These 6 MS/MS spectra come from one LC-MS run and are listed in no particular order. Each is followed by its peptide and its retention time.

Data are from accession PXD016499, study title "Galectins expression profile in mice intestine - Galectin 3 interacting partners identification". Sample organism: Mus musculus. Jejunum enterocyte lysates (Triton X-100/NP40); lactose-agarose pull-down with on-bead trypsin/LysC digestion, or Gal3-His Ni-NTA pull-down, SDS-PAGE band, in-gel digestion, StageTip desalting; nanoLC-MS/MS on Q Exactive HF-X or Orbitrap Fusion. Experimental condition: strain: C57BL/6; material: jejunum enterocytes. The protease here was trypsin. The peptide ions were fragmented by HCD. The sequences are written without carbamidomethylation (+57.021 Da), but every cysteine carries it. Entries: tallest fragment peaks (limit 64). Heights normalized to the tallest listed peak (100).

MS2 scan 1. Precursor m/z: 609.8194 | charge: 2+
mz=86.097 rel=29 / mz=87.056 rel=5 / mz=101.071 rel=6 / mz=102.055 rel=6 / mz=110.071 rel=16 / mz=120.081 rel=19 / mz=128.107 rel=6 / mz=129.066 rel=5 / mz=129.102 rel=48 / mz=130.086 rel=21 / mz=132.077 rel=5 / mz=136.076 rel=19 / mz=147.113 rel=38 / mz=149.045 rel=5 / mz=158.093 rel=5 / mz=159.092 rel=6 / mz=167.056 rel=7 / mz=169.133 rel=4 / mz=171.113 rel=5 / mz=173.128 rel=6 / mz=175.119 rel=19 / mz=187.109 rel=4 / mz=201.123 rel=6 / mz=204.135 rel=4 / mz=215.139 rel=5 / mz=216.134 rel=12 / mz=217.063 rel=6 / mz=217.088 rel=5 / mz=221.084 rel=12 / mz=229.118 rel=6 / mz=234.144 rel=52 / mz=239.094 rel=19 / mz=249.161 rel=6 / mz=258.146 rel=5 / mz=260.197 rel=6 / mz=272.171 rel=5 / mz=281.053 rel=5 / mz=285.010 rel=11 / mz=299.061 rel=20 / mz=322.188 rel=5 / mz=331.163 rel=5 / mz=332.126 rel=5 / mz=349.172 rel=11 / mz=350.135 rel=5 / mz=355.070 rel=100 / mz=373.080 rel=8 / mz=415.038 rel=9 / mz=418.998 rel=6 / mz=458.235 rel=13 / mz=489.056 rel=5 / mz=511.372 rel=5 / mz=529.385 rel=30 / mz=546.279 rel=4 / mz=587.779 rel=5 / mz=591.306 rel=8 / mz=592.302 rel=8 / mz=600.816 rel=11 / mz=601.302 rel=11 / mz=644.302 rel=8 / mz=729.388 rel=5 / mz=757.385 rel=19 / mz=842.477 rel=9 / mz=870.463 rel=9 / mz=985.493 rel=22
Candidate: RSVDEGLLDSK
How sure: 99%
Peak labels: 234.144 -> y2, 129.102 -> y1-H2O, 147.113 -> y1, 86.097 -> immonium L/I, 985.493 -> b9, 130.086 -> y1-NH3, 757.385 -> b7, 458.235 -> b4, 216.134 -> y2-H2O, 349.172 -> y3, 600.816 -> precursor-H2O++, 601.302 -> precursor-NH3++, 870.463 -> b8, 842.477 -> a8, 644.302 -> b6, 102.055 -> immonium E, 331.163 -> y3-H2O, 729.388 -> a7
Retention time: 35.4 min

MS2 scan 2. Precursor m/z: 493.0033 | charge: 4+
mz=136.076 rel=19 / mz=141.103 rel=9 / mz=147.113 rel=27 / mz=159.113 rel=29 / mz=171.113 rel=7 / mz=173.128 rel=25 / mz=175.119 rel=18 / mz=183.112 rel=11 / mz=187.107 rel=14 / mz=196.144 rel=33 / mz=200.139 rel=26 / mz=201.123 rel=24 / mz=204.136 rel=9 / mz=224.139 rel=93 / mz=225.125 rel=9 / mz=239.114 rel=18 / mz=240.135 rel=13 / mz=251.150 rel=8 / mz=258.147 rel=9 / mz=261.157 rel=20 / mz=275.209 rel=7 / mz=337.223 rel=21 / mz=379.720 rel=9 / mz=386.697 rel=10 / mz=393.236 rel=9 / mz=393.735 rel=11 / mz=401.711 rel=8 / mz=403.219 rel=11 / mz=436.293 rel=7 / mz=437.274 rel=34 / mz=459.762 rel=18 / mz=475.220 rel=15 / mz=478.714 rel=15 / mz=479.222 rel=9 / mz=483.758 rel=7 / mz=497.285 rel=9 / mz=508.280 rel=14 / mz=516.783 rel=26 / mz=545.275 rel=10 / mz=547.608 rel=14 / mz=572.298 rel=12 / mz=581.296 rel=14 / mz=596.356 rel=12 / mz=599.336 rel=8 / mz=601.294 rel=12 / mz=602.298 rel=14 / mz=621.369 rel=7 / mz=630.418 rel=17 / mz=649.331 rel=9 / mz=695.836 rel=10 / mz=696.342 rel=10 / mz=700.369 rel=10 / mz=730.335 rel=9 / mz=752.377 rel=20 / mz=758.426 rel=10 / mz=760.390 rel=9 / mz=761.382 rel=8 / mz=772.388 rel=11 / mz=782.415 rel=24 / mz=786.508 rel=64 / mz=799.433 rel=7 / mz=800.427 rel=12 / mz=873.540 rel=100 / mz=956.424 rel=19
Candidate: NLTHIDDQNLRPYQGGK
How sure: 99%
Peak labels: 147.113 -> y1, 516.783 -> y9++, 200.139 -> a2, 261.157 -> y3, 752.377 -> y13++, 136.076 -> immonium Y, 459.762 -> y8++, 547.608 -> y14+++, 187.107 -> y2-NH3, 581.296 -> y15+++, 572.298 -> y10-NH3++, 403.219 -> y7++, 696.342 -> y12++ M+1, 695.836 -> y12++, 204.136 -> y2, 649.331 -> y6
Probable co-eluting peptide: ISGVELLKK (2+), giving 201.123 -> b2, 258.147 -> b3, 275.209 -> y2, 599.336 -> b6, 630.418 -> y5, 786.508 -> y7, 873.540 -> y8
Retention time: 39.7 min

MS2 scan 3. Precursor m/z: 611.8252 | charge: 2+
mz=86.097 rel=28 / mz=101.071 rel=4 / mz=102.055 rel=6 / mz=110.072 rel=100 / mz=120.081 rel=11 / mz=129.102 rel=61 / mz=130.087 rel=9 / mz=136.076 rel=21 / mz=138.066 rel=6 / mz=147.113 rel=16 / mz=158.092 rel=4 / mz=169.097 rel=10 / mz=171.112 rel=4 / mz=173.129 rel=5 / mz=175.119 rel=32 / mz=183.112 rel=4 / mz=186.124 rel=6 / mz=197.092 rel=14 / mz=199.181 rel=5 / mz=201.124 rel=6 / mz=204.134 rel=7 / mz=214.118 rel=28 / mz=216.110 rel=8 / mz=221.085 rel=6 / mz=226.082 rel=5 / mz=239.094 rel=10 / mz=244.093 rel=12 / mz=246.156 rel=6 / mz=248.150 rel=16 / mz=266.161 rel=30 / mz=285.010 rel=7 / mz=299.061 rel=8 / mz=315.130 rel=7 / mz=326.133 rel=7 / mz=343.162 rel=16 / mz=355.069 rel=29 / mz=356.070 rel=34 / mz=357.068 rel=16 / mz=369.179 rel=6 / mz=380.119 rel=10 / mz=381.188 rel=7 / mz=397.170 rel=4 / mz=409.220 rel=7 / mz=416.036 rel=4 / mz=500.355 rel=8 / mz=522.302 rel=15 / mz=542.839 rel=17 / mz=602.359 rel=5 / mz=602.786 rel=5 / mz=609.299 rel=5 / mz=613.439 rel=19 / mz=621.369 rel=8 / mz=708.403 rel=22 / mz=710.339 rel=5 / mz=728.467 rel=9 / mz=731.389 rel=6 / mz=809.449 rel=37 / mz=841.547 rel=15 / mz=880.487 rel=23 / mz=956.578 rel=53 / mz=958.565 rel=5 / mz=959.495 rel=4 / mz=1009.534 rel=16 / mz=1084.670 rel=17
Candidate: VNEATSVLYAR
How sure: 99%
Peak labels: 809.449 -> y7, 175.119 -> y1, 214.118 -> b2, 86.097 -> immonium L/I, 880.487 -> y8, 708.403 -> y6, 136.076 -> immonium Y, 1009.534 -> y9, 343.162 -> b3, 522.302 -> y4, 197.092 -> b2-NH3, 621.369 -> y5, 326.133 -> b3-NH3, 315.130 -> int. NEA, 409.220 -> y3, 246.156 -> y2, 186.124 -> a2, 102.055 -> immonium E, 397.170 -> b4-NH3, 158.092 -> y1-NH3
Probable co-eluting peptide: HKDIDILIVR (2+), giving 266.161 -> b2, 381.188 -> b3, 500.355 -> y4, 609.299 -> b5, 613.439 -> y5, 728.467 -> y6, 841.547 -> y7, 956.578 -> y8, 1084.670 -> y9
Retention time: 46.0 min

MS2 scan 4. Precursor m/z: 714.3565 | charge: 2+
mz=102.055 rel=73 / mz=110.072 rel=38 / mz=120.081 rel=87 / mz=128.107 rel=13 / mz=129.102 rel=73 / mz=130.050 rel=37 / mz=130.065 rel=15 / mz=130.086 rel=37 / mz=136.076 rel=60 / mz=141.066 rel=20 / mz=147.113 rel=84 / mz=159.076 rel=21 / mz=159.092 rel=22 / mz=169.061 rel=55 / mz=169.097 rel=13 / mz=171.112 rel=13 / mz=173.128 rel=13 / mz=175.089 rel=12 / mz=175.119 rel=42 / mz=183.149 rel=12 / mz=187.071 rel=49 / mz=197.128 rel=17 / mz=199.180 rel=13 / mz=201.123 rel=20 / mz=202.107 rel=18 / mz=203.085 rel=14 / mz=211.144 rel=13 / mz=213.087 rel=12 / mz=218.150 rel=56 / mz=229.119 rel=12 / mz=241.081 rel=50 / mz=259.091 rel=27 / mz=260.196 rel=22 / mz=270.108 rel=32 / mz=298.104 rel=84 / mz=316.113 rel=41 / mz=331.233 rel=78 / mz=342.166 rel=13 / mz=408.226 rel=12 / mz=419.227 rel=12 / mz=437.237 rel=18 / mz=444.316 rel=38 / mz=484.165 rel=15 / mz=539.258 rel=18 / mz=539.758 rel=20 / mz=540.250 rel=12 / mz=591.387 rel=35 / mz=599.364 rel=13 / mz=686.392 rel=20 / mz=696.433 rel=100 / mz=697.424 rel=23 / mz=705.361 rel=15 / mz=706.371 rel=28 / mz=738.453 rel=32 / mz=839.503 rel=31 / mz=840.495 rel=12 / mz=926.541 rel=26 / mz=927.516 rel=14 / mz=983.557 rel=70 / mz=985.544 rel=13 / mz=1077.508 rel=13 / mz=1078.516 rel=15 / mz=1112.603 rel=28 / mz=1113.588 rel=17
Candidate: EGEEGSTFFILAK
How sure: 99%
Peak labels: 120.081 -> immonium F, 147.113 -> y1, 298.104 -> b3-H2O, 331.233 -> y3, 102.055 -> a1, 129.102 -> y1-H2O, 983.557 -> y9, 218.150 -> y2, 169.061 -> b2-H2O, 241.081 -> int. EE-H2O, 187.071 -> b2, 316.113 -> b3, 444.316 -> y4, 130.086 -> y1-NH3, 591.387 -> y5, 738.453 -> y6, 839.503 -> y7, 1112.603 -> y10, 259.091 -> int. EE, 926.541 -> y8, 159.076 -> a2, 201.123 -> y2-NH3, 484.165 -> b5-H2O, 408.226 -> int. FFI
Retention time: 75.7 min

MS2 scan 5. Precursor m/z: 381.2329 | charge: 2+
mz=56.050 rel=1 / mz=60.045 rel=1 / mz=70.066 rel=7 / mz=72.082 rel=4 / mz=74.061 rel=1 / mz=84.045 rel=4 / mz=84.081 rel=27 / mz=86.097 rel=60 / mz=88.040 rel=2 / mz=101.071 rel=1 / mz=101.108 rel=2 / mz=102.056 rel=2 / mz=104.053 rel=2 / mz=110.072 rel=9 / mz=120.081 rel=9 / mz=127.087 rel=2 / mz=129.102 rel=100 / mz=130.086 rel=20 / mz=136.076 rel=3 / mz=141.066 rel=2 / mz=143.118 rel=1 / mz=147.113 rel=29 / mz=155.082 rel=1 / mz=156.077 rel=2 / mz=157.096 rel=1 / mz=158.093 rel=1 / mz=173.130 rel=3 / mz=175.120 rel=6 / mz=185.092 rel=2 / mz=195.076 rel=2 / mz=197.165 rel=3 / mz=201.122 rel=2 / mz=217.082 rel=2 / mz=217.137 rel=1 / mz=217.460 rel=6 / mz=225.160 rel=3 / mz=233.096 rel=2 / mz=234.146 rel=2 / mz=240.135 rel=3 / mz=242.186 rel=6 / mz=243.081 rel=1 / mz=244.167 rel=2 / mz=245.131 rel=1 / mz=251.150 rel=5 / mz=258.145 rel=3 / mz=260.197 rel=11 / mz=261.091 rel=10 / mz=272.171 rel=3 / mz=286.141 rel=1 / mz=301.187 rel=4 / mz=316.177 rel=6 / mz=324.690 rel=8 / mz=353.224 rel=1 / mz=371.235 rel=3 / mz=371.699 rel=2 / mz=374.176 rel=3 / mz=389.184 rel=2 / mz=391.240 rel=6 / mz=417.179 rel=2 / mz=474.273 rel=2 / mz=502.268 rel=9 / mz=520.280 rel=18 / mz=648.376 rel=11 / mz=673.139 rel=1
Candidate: TVGLMIK
How sure: 95%
Peak labels: 129.102 -> y1-H2O, 86.097 -> immonium L/I, 147.113 -> y1, 84.081 -> immonium K-NH3, 130.086 -> y1-NH3, 260.197 -> y2, 502.268 -> b5, 391.240 -> y3, 242.186 -> y2-H2O, 72.082 -> immonium V, 371.235 -> b4, 258.145 -> b3, 240.135 -> b3-H2O, 173.130 -> a2, 474.273 -> a5, 101.108 -> immonium K, 201.122 -> b2, 104.053 -> immonium M, 74.061 -> a1, 353.224 -> b4-H2O
Retention time: 22.4 min

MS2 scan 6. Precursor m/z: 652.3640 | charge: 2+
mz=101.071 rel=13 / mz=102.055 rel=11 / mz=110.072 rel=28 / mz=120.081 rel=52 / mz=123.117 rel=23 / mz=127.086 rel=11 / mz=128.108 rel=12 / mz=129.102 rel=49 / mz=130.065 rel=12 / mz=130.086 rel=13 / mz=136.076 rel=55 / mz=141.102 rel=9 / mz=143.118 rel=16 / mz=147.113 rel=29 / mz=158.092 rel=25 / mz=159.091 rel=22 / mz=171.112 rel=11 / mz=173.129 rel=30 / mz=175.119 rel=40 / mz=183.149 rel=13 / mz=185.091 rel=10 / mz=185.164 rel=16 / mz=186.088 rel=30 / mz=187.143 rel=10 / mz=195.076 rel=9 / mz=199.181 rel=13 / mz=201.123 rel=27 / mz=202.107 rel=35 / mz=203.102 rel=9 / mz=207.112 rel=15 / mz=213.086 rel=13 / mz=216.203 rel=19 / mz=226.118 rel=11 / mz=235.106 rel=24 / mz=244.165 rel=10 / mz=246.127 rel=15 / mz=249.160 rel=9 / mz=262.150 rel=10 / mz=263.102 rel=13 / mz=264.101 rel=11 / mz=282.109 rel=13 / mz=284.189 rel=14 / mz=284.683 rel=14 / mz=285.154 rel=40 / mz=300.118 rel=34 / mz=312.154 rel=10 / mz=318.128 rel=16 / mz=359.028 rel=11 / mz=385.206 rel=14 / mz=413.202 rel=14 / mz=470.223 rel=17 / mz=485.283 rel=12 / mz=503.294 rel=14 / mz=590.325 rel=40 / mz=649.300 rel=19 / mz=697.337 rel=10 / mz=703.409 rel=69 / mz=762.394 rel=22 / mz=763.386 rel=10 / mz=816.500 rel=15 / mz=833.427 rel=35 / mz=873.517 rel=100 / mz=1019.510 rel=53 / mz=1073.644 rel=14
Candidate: ETSIGILSAAVSR
How sure: 99%
Peak labels: 873.517 -> y9, 703.409 -> y7, 590.325 -> y6, 175.119 -> y1, 300.118 -> b3-H2O, 158.092 -> y1-NH3, 470.223 -> b5-H2O, 318.128 -> b3, 816.500 -> y8, 503.294 -> y5, 413.202 -> b4-H2O, 213.086 -> b2-H2O, 485.283 -> y5-H2O, 102.055 -> a1, 262.150 -> y2, 203.102 -> a2
Retention time: 67.9 min